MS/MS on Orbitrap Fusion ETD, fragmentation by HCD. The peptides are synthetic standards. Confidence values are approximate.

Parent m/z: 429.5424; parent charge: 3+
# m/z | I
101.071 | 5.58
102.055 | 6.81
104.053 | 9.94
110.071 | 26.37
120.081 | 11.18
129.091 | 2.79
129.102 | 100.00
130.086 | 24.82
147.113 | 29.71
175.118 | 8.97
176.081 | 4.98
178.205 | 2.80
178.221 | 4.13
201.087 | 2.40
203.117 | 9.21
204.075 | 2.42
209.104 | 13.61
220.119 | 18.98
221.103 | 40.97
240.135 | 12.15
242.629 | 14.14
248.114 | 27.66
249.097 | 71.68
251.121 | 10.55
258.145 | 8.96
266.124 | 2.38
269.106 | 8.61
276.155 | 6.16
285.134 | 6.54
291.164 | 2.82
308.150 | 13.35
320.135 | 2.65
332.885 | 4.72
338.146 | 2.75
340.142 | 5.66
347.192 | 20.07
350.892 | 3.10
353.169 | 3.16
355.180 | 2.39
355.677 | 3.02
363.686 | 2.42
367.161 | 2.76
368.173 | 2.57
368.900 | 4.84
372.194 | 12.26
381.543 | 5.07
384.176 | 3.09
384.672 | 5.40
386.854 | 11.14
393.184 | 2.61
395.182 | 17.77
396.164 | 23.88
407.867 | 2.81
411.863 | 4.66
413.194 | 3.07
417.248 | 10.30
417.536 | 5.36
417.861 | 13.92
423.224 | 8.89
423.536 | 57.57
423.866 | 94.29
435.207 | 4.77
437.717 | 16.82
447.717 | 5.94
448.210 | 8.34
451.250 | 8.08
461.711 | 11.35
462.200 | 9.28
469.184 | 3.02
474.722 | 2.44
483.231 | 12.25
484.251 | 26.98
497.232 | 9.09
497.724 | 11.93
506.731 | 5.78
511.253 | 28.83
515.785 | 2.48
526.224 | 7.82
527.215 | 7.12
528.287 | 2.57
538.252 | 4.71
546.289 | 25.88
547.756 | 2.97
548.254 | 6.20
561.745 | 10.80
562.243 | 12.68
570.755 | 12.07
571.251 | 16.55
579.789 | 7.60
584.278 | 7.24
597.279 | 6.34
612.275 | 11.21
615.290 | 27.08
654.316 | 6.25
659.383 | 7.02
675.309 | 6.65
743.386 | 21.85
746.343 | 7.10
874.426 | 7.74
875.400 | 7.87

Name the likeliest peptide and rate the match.
QHFMKMHAEK
How sure: 0.99
Also possible: none found

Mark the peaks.
101.071: a1
102.055: E immonium
104.053: M immonium
110.071: H immonium
120.081: F immonium
129.102: y1-H2O
130.086: y1-NH3
147.113: y1
201.087: int AE
209.104: int HA
242.629: y4++
248.114: b2-H2O
249.097: b2-NH3
258.145: y2-H2O
266.124: b2
269.106: int MH
276.155: y2
285.134: int HF
308.150: y5++
320.135: int HAE-H2O
338.146: int HAE
340.142: int MHA
347.192: y3
363.686: y6-NH3++
372.194: y6++
386.854: y9+++
393.184: b6-H2O++
395.182: b3-H2O
396.164: b3-NH3
413.194: b3
423.536: prec-H2O+++
423.866: prec-NH3+++
437.717: y7++
461.711: b7-H2O++
462.200: b7-NH3++
469.184: int MHAE
484.251: y4
497.232: b8-H2O++
497.724: b8-NH3++
511.253: y8++
526.224: b4-H2O
538.252: int FMKM
562.243: b9-NH3++
570.755: b9++
571.251: b9++ isotope
597.279: y5-H2O
615.290: y5
654.316: b5-H2O
743.386: y6
874.426: y7